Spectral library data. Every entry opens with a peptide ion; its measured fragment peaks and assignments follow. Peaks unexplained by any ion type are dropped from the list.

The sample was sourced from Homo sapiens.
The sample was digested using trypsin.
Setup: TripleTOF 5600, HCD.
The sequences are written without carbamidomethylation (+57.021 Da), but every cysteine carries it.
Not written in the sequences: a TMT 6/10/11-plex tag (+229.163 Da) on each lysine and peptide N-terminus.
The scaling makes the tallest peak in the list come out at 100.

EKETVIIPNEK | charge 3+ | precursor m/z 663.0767
230.171	100 = cleaved tag
376.278	32 = y1
415.250	5 = y5 2+
423.265	5 = b3 2+
464.781	6 = b4-H2O 2+
473.786	23 = b4 2+
487.306	5 = y2-H2O
505.318	6 = y2
523.323	17 = b5 2+
601.357	6 = y3-H2O
602.347	4 = y3-NH3
619.362	8 = y3
716.420	22 = y4
946.574	7 = b4
P(correct): 0.99

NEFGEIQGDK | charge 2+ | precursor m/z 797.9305
120.081	3 = imm F
230.171	100 = cleaved tag
316.219	9 = a1
334.140	4 = internal EFG
344.215	19 = b1
376.277	25 = y1
445.264	21 = a2
473.258	25 = b2
548.329	9 = y3
592.334	5 = a3
620.331	7 = b3
658.381	3 = y4-H2O
676.381	5 = y4
677.352	11 = b4
778.398	17 = a5
806.393	21 = b5
1047.535	3 = b7
P(correct): 0.99